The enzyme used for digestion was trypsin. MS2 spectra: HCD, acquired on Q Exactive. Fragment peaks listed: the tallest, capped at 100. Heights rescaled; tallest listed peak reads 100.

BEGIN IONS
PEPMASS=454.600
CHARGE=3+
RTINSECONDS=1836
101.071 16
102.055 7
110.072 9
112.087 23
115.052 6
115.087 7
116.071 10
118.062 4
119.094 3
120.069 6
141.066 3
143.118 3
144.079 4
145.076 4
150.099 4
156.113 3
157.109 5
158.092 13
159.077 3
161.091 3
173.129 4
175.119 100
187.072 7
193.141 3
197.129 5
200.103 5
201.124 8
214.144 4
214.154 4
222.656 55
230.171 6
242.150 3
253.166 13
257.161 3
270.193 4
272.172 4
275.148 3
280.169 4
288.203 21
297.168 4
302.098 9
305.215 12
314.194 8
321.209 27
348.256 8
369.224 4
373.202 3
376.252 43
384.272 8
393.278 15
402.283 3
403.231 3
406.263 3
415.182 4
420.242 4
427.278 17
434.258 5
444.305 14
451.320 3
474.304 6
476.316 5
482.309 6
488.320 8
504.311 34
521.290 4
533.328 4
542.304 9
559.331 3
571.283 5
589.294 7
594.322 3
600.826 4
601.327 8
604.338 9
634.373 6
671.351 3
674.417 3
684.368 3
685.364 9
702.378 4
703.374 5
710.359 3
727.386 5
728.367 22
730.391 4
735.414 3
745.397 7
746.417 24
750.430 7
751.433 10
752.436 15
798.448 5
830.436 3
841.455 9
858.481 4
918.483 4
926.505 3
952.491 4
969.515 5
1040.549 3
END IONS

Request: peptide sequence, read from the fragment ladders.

The precursor's neutral mass is 1360.778 Da, given m/z 454.600 and charge 3+.

The y ladder begins at 19.018 (water plus a proton) and is read from the C-terminus:
y1 175.119: +156.101 = R
y3 444.305: +269.186 = possibly L/I + R (order not shown)
y4 559.331: +115.026 = D
y 745.397: +186.066 = possibly W, or A + D, or E + G (order not shown)
y 858.481: +113.084 = L/I
End of the y ladder to MH+: 503.30 = possibly A + Q, after taking off the terminal +304.21 (order not shown)

b ladder from the N-terminus, baseline proton = 1.007:
b1 376.252: +375.245 = A with the terminal +304.21
b2 504.311: +128.059 = Q
b4 674.417: +170.106 = possibly A + V, or G + L/I (order not shown)
b6 918.483: +244.066 = possibly D + E (order not shown)
What remains between the final b ion and the whole peptide (MH+, less water)? 425.29 = a gap, left open

From b 674.417, y 745.397 and the neutral mass: 57.02 = G
From b 674.417, y 559.331 and the neutral mass: 129.04 = E

Reading, N- to C-terminus: (tmtpro)-AQLGED(269.186 Da)R (unresolved stretches are given as masses). Leu and Ile weigh the same, so both are written L.

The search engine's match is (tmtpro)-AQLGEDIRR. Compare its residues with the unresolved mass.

The gap of 269.186 is IR, calculated 269.185.
The peptide's calculated mass is 1360.775 Da.

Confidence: high
Marked peaks: imm. Q (101.071), imm. E (102.055), imm. R-NH3 (112.087), y1-H2O (157.109), y1-NH3 (158.092), int. GE-CO (159.077), y1 (175.119), int. GE (187.072), y3-NH3 2+ (214.144), int. QL-CO (214.154), y3 2+ (222.656), int. QL (242.150), int. IR (270.193), y4 2+ (280.169), int. GED (302.098), whole tag (305.215), y2-NH3 (314.194), a1 (348.256), y6 2+ (373.202), b1 (376.252), int. LGED (415.182), y3-NH3 (427.278), y3 (444.305), a2 (476.316), b2 (504.311), y4-NH3 (542.304), y4 (559.331), y5-NH3 (671.351), b4 (674.417), y6-H2O (727.386), y6-NH3 (728.367), y6 (745.397), y7-NH3 (841.455), y7 (858.481), b6 (918.483), y8-NH3 (969.515)